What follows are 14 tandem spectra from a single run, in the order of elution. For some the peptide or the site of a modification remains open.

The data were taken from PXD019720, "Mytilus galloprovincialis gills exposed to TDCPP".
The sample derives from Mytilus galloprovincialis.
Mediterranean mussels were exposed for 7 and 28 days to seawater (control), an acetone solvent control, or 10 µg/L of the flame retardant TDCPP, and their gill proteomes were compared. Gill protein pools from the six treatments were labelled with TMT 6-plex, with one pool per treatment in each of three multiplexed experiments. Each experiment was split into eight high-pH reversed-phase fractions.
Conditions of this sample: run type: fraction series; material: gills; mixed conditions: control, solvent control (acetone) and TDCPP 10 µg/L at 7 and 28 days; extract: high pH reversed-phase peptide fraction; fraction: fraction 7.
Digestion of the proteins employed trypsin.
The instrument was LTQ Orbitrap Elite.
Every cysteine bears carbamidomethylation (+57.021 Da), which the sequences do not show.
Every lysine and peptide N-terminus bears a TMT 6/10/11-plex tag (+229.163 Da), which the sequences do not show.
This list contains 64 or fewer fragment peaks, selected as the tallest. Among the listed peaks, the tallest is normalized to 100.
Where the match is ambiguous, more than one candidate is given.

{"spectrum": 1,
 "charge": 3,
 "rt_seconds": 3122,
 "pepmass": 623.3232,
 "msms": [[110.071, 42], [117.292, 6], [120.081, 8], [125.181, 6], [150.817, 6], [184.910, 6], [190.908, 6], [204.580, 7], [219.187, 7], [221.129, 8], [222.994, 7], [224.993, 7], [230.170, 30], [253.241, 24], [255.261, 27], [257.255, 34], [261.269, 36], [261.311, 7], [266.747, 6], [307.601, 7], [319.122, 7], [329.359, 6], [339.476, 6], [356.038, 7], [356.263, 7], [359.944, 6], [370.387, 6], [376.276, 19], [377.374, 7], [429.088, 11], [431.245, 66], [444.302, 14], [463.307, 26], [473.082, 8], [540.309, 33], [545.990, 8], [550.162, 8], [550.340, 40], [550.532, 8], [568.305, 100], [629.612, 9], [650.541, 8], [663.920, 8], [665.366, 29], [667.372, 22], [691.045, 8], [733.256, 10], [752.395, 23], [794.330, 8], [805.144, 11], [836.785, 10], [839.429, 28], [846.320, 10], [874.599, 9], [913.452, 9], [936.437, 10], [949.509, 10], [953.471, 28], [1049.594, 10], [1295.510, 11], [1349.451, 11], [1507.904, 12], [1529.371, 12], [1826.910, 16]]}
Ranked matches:
- SNHVTFNSSDSSK (0.99)
Modifications: only the fixed ones; Molecular formula: C73[13C]8H128N20[15N]2O28; Mass error: +0.0 ppm; From protein: Protein scribble (MGAL_10B085492, A0A8B6F0T3); Position in protein: 921-933; Protein's organism: Mytilus galloprovincialis; Precursor neutral mass: 1866.948 Da; Order not shown by the fragments: S1-N2, T5-F6
Explained peaks:
376.276 → y1
463.307 → y2
550.340 → y3
665.366 → y4
752.395 → y5
839.429 → y6
953.471 → y7
431.245 → b2
568.305 → b3
667.372 → b4
540.309 → a3
110.071 → immonium H
120.081 → immonium F
230.170 → cleaved tag

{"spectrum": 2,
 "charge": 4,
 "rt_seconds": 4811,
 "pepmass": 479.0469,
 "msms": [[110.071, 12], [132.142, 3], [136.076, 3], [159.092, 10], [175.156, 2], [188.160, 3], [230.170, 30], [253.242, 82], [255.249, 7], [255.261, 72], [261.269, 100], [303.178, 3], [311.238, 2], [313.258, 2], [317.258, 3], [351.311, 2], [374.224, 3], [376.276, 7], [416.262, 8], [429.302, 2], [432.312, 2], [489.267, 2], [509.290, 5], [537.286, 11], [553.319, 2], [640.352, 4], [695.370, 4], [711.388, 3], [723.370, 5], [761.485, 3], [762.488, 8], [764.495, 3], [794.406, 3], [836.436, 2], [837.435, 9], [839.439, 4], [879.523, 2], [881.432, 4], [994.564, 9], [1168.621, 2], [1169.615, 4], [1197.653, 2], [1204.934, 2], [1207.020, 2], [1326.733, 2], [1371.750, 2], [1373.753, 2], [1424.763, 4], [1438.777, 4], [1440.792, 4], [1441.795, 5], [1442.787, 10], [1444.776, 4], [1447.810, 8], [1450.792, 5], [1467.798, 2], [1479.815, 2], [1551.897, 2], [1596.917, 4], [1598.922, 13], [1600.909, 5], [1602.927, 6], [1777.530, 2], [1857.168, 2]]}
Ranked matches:
- KYEDWKK (0.90)
Modifications: only the fixed ones; Molecular formula: C79[13C]16H149N15[15N]4O21; Mass error: -0.5 ppm; From protein: protein-disulfide reductase (MGAL_10B069306, A0A8B6C4N8); Position in protein: 198-204; Protein's organism: Mytilus galloprovincialis; Precursor neutral mass: 1912.158 Da; Order not shown by the fragments: Y2-E3, W5-K6
Explained peaks:
376.276 → y1
1326.733 → y6
879.523 → b3
994.564 → b4
489.267 → b4-NH3²⁺
136.076 → immonium Y
159.092 → immonium W
230.170 → cleaved tag

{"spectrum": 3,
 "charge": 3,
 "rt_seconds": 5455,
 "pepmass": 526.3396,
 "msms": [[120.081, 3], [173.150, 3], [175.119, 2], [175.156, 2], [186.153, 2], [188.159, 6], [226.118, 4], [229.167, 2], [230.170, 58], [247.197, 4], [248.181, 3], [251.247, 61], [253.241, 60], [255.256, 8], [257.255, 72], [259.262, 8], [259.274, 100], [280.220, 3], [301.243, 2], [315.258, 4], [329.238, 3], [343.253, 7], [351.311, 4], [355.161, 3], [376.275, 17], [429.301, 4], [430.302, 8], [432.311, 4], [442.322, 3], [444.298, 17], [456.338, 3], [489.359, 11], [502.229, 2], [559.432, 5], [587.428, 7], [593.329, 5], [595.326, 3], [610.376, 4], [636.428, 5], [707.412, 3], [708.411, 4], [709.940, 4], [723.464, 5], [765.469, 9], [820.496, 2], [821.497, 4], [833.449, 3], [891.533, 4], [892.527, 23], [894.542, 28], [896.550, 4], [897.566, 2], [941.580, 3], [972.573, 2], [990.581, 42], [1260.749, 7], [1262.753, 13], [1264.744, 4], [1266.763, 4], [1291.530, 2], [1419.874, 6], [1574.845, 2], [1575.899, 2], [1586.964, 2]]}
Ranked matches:
- KPQEFLK (0.90)
Modifications: only the fixed ones; Molecular formula: C66[13C]12H128N13[15N]3O17; Mass error: +0.8 ppm; From protein: Fumarylacetoacetase-like C-terminal domain-containing protein (MGAL_10B070007, A0A8B6EHT6); Position in protein: 262-268; Protein's organism: Mytilus galloprovincialis; Precursor neutral mass: 1575.997 Da; Order not shown by the fragments: P2-Q3
Explained peaks:
376.275 → y1
489.359 → y2
636.428 → y3
765.469 → y4
990.581 → y6
587.428 → b1
941.580 → b4
972.573 → y6-H2O
559.432 → a1
120.081 → immonium F
230.170 → cleaved tag

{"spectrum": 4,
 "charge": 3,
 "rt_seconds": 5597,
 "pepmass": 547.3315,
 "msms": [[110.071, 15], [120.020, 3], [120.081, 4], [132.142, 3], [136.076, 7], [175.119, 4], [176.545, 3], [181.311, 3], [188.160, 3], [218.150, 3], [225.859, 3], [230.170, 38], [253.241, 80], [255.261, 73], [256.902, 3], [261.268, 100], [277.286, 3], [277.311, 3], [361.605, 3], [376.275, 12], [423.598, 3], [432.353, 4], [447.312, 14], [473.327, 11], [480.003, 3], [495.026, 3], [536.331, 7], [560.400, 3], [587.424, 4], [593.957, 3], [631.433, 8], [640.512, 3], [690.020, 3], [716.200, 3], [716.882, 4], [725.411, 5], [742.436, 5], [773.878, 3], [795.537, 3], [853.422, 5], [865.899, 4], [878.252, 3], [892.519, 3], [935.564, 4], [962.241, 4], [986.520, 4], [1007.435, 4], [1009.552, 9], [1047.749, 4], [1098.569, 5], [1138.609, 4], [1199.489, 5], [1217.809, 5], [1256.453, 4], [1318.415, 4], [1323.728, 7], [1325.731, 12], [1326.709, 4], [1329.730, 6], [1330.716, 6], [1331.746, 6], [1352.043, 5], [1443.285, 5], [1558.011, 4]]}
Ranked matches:
- KCFDAIAK (0.90)
Modifications: only the fixed ones; Molecular formula: C66[13C]12H129N14[15N]3O18S; Mass error: -0.6 ppm; Precursor neutral mass: 1638.973 Da; Order not shown by the fragments: C2-D4
Explained peaks:
376.275 → y1
447.312 → y2
560.400 → y3
631.433 → y4
587.424 → b1
1009.552 → b4
120.081 → immonium F
230.170 → cleaved tag

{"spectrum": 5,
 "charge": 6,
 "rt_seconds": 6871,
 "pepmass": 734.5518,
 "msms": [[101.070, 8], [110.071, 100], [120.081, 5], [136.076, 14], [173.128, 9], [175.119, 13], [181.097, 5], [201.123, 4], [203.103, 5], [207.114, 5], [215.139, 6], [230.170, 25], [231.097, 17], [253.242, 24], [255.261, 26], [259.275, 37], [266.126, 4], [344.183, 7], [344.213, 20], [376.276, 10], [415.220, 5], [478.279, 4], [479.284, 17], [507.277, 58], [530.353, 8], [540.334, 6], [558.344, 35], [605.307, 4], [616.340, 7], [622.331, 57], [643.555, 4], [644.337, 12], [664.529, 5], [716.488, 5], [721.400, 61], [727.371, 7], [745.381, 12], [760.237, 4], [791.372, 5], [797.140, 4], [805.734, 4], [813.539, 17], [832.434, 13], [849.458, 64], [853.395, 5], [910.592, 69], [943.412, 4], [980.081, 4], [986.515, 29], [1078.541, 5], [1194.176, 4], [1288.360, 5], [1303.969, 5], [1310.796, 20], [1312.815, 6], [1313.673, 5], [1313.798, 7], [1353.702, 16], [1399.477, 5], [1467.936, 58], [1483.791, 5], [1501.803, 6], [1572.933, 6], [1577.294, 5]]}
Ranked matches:
- NYHTVTEIAYQPYKENSGREPLPGNVHQVGSGFVR (0.90)
Modifications: only the fixed ones; Molecular formula: C191[13C]8H303N53[15N]2O58; Mass error: +0.3 ppm; From protein: Protein phosphatase 1 regulatory subunit 32 (MGAL_10B083336, A0A8B6DUH0); Position in protein: 72-106; Protein's organism: Mytilus galloprovincialis; Precursor neutral mass: 4401.267 Da; Order not shown by the fragments: V5-L22, P23-V26, G30-S31, G32-V34
Explained peaks:
175.119 → y1
478.279 → y4
622.331 → y6
721.400 → y7
849.458 → y8
986.515 → y9
1353.702 → y13
344.213 → b1
507.277 → b2
644.337 → b3
745.381 → b4
605.307 → y6-NH3
832.434 → y8-NH3
727.371 → b4-H2O
479.284 → a2
616.340 → a3
173.128 → TV-CO internal
201.123 → TV internal
203.103 → TE-CO internal
231.097 → TE internal
266.126 → HQ internal
344.183 → TEI internal
415.220 → TEIA internal
101.070 → immonium Q
110.071 → immonium H
120.081 → immonium F
136.076 → immonium Y
230.170 → cleaved tag

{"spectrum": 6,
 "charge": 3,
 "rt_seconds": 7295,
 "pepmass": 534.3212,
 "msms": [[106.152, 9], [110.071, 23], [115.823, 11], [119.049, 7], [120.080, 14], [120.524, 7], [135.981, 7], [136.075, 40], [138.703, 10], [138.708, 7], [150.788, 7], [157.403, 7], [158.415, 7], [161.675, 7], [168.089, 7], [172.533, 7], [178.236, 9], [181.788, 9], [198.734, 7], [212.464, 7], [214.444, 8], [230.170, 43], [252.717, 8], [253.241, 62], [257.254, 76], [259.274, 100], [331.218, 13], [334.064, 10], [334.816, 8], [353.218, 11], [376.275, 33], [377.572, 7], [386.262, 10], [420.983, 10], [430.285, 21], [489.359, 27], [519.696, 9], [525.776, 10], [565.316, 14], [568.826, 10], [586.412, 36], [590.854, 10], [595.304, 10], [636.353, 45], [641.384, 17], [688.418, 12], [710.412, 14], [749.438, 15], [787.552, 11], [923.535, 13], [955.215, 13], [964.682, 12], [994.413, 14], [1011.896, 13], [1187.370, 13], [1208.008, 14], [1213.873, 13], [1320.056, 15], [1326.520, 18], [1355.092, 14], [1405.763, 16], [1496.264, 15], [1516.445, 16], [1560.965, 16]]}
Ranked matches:
- TVPNLTCPIK (0.90)
Modifications: only the fixed ones; Molecular formula: C66[13C]8H127N15[15N]2O19S; Mass error: -0.4 ppm; From protein: MD-2-related lipid-recognition domain-containing protein (MGAL_10B057999, A0A8B6HSA5); Position in protein: 320-329; Protein's organism: Mytilus galloprovincialis; Precursor neutral mass: 1599.942 Da; Order not shown by the fragments: P3-N4, L5-C7
Explained peaks:
376.275 → y1
489.359 → y2
586.412 → y3
331.218 → b1
430.285 → b2
641.384 → b4
230.170 → cleaved tag

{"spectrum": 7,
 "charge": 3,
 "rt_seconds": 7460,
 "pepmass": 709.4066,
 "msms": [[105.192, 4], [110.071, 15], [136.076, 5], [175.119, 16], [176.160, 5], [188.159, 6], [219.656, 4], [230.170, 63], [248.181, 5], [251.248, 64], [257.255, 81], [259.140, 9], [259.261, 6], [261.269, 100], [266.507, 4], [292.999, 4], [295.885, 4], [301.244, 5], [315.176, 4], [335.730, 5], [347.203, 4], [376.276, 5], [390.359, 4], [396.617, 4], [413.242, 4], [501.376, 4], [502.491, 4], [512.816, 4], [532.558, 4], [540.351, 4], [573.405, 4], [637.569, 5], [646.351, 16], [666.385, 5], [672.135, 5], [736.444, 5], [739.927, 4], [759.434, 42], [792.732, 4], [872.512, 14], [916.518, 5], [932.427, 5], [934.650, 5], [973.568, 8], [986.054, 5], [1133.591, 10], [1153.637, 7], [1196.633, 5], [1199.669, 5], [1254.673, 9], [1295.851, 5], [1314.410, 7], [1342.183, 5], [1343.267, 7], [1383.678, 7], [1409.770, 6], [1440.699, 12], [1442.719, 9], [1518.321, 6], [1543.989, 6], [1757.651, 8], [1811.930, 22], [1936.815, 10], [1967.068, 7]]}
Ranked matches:
- VKGSYCTILGIEATR (0.99)
Modifications: only the fixed ones; Molecular formula: C88[13C]8H162N22[15N]2O27S; Mass error: +0.4 ppm; From protein: Mannose-1-phosphate guanylyltransferase (MGAL_10B027712, A0A8B6DB59); Position in protein: 554-568; Protein's organism: Mytilus galloprovincialis; Precursor neutral mass: 2125.198 Da; Order not shown by the fragments: V1-K2, S4-Y5, G10-E12, A13-T14
Explained peaks:
175.119 → y1
347.203 → y3
646.351 → y6
759.434 → y7
872.512 → y8
973.568 → y9
1133.591 → y10
1383.678 → y12
1440.699 → y13
1153.637 → b6
1254.673 → b7
259.140 → y2-NH3
301.244 → a1
136.076 → immonium Y
230.170 → cleaved tag

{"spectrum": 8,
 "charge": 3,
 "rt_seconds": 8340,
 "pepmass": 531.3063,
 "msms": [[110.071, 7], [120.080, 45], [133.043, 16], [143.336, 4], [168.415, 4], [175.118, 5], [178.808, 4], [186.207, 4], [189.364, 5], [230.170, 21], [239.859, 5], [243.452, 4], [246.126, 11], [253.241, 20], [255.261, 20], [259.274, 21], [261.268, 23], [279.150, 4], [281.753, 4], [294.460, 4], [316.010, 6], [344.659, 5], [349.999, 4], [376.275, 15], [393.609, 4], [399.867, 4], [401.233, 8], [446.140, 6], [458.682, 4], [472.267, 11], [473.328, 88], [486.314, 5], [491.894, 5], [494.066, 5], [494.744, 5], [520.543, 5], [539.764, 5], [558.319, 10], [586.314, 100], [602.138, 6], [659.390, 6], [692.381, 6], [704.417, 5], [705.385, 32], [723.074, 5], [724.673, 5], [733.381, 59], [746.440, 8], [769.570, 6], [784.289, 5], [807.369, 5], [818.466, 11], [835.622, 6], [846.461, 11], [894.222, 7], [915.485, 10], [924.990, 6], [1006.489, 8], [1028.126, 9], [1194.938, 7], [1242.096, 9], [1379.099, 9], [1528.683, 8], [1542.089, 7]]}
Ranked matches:
- GGGANFLCLPK (0.99)
Modifications: only the fixed ones; Molecular formula: C66[13C]8H120N16[15N]2O18S; Mass error: +0.8 ppm; Precursor neutral mass: 1590.897 Da; Order not shown by the fragments: G1-G3
Explained peaks:
376.275 → y1
473.328 → y2
746.440 → y4
401.233 → b3
472.267 → b4
586.314 → b5
733.381 → b6
846.461 → b7
1006.489 → b8
558.319 → a5
705.385 → a6
818.466 → a7
120.080 → immonium F
133.043 → immonium C(cam)
230.170 → cleaved tag

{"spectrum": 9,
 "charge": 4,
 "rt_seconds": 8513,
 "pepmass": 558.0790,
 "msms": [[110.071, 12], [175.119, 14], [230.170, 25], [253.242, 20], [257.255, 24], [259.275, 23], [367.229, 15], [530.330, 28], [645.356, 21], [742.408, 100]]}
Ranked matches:
- HLSNLRPEIVVPDLLER (0.90)
Modifications: only the fixed ones; Molecular formula: C97[13C]4H170N27[15N]O28; Mass error: +1.1 ppm; From protein: Proteasome activator subunit 4 (MGAL_10B050625, A0A8B6DN62); Position in protein: 405-421; Protein's organism: Mytilus galloprovincialis; Precursor neutral mass: 2228.287 Da; Order not shown by the fragments: L2-V11, L14-E16
Explained peaks:
175.119 → y1
530.330 → y4
645.356 → y5
742.408 → y6
367.229 → b1
110.071 → immonium H
230.170 → cleaved tag

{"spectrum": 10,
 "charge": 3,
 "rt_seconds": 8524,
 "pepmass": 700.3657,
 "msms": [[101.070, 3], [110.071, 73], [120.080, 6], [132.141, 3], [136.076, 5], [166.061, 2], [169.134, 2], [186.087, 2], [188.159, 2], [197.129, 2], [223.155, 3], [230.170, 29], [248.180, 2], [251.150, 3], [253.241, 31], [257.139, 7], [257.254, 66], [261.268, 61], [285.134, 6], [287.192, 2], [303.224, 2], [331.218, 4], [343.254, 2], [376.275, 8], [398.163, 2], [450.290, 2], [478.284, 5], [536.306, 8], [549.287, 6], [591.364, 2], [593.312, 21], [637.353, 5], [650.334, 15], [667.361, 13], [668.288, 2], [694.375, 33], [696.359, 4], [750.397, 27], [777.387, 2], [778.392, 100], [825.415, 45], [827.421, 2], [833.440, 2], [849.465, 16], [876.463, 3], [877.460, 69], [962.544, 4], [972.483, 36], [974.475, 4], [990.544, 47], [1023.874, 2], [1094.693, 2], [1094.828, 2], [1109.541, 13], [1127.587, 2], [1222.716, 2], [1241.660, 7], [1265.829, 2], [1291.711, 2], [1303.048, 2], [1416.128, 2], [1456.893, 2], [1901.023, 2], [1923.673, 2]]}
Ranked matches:
- TFDGQVLHFMGTCK (0.99)
Modifications: only the fixed ones; Molecular formula: C88[13C]8H149N21[15N]2O25S2; Mass error: +0.3 ppm; Precursor neutral mass: 2098.075 Da; Order not shown by the fragments: none
Explained peaks:
376.275 → y1
536.306 → y2
637.353 → y3
694.375 → y4
825.415 → y5
972.483 → y6
1109.541 → y7
331.218 → b1
478.284 → b2
593.312 → b3
650.334 → b4
778.392 → b5
877.460 → b6
990.544 → b7
303.224 → a1
450.290 → a2
750.397 → a5
849.465 → a6
962.544 → a7
186.087 → GQ internal
223.155 → LH-CO internal
251.150 → LH internal
257.139 → HF-CO internal
285.134 → HF internal
101.070 → immonium Q
110.071 → immonium H
120.080 → immonium F
230.170 → cleaved tag

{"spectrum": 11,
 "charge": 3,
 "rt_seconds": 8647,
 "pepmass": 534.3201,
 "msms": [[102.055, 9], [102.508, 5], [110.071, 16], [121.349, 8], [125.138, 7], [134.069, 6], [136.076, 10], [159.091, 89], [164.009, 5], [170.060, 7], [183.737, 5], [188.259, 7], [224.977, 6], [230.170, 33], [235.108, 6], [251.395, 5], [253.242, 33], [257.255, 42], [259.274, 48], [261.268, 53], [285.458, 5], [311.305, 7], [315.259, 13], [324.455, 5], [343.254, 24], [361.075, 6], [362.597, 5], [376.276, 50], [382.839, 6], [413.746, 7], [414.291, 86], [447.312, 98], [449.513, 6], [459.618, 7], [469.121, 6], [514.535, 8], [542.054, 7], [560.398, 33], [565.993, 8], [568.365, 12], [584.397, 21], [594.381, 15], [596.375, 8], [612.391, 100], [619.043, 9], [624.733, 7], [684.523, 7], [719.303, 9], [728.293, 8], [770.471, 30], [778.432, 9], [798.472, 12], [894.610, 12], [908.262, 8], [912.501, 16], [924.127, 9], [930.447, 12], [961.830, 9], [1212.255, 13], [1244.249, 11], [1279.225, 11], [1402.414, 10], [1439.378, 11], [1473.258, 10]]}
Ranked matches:
- LAPTWNELAK (0.99)
Modifications: only the fixed ones; Molecular formula: C69[13C]8H123N15[15N]2O19; Mass error: -0.3 ppm; From protein: Thioredoxin domain-containing protein 5 (MGAL_10B041593, A0A8B6BT38); Position in protein: 59-68; Protein's organism: Mytilus galloprovincialis; Precursor neutral mass: 1599.938 Da; Order not shown by the fragments: P3-T4, N6-E7
Explained peaks:
376.276 → y1
447.312 → y2
560.398 → y3
343.254 → b1
414.291 → b2
612.391 → b4
798.472 → b5
594.381 → b4-H2O
315.259 → a1
584.397 → a4
770.471 → a5
102.055 → immonium E
159.091 → immonium W
230.170 → cleaved tag

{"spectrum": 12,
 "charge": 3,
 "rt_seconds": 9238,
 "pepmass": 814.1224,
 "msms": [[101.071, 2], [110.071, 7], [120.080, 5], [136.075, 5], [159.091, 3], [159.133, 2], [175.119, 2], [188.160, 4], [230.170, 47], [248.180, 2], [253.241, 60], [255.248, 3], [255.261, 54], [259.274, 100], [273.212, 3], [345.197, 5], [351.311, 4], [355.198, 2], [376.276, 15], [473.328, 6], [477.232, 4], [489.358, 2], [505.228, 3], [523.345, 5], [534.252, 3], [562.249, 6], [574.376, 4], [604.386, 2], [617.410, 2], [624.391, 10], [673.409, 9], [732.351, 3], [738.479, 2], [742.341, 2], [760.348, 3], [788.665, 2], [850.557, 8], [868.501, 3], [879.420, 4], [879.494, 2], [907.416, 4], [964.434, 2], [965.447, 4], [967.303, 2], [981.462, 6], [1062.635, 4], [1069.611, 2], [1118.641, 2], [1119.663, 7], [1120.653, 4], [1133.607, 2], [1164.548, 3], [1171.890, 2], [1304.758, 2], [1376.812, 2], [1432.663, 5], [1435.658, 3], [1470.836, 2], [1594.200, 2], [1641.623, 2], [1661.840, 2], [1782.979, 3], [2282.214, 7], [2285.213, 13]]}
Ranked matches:
- DCGPTFGKGPDLLTFK (0.99)
Modifications: only the fixed ones; Molecular formula: C103[13C]12H181N22[15N]3O30S; Mass error: +0.5 ppm; From protein: TLDc domain-containing protein (MGAL_10B090142, A0A8B6D4H3); Position in protein: 115-130; Protein's organism: Mytilus galloprovincialis; Precursor neutral mass: 2439.345 Da; Order not shown by the fragments: P4-T5, P10-D11
Explained peaks:
376.276 → y1
523.345 → y2
624.391 → y3
850.557 → y5
1062.635 → y7
1119.663 → y8
345.197 → b1
505.228 → b2
562.249 → b3
760.348 → b5
907.416 → b6
964.434 → b7
742.341 → b5-H2O
477.232 → a2
534.252 → a3
732.351 → a5
879.420 → a6
120.080 → immonium F
230.170 → cleaved tag

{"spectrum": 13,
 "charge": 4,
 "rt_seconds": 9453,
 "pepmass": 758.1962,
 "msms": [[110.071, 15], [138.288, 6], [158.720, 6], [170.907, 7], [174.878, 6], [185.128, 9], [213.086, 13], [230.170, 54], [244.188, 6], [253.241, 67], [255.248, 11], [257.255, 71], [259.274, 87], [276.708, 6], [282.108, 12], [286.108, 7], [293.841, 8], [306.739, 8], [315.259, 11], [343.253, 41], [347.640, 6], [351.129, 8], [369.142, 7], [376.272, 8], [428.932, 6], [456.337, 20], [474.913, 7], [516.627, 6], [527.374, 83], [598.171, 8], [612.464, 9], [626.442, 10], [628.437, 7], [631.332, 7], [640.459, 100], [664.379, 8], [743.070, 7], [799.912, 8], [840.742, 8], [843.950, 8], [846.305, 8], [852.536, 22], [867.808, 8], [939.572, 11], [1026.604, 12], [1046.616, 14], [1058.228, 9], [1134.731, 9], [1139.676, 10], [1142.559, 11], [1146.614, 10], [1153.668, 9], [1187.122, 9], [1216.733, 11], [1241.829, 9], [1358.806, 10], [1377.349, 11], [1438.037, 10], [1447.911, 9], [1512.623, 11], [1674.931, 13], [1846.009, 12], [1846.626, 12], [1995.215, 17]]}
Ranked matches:
- ILALPDSSICVLDKENASLKR (0.90)
Modifications: only the fixed ones; Molecular formula: C125[13C]12H236N31[15N]3O39S; Mass error: -0.2 ppm; From protein: RING-type domain-containing protein (MGAL_10B009429, A0A8B6DVR2); Position in protein: 385-405; Protein's organism: Mytilus galloprovincialis; Precursor neutral mass: 3028.756 Da; Order not shown by the fragments: P5-D6, C10-K14, E15-R21
Explained peaks:
1046.616 → y7
343.253 → b1
456.337 → b2
527.374 → b3
640.459 → b4
852.536 → b6
939.572 → b7
1026.604 → b8
1139.676 → b9
628.437 → y3-NH3
315.259 → a1
612.464 → a4
230.170 → cleaved tag

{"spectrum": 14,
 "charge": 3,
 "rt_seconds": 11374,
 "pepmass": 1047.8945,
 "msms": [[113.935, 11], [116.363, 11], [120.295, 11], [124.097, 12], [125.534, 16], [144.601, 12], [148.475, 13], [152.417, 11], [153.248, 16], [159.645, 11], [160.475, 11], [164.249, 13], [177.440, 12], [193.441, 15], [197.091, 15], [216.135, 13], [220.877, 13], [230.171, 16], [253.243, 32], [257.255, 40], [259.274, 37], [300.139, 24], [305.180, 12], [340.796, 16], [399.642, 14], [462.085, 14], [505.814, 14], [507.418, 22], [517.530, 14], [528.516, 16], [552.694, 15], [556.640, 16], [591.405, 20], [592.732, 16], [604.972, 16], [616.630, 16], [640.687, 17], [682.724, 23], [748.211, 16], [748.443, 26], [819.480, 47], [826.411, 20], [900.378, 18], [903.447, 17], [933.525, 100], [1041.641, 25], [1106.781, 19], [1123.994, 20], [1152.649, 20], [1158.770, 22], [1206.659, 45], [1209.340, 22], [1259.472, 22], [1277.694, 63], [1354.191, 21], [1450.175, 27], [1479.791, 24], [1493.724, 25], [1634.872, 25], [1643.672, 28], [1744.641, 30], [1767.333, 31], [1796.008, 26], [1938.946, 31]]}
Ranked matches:
- LLYEANPMAYLVEQAGGTATTGKER (0.60)
- something unlisted (0.40)
Precursor neutral mass: 3140.662 Da
Explained peaks:
1206.659 → y10
1277.694 → y11
748.443 → b4
819.480 → b5
933.525 → b6
591.405 → a3
300.139 → PMA internal
230.171 → cleaved tag